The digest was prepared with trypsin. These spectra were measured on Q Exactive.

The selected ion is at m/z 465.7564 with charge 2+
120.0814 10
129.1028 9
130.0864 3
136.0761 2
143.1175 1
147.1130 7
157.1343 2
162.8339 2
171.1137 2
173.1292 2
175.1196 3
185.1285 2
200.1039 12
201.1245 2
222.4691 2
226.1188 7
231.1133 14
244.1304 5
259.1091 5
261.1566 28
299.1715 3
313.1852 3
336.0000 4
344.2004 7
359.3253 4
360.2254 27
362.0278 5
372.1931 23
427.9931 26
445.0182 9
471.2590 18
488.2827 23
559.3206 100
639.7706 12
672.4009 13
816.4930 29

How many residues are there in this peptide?
Length: 8 residues.

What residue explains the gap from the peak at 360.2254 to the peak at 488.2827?
Subtraction gives 128.0573, which matches the residue mass of glutamine (Q) (128.0586).

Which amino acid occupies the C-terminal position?
It is lysine (K).

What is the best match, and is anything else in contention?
{"(pyro)-QFLAQVNK": "99%"}

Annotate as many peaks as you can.
559.3206 is y5, 261.1566 is y2, 360.2254 is y3, 372.1931 is b3, 488.2827 is y4, 471.2590 is y4-NH3, 231.1133 is a2, 672.4009 is y6, 200.1039 is int. AQ, 120.0814 is imm(F), 129.1028 is y1-H2O, 344.2004 is a3, 147.1130 is y1, 244.1304 is y2-NH3, 259.1091 is b2, 313.1852 is int. LAQ, 299.1715 is int. AQV, 130.0864 is y1-NH3, 185.1285 is int. LA, 157.1343 is int. LA-CO

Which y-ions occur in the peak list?
y1, y2, y3, y4, y5 and y6.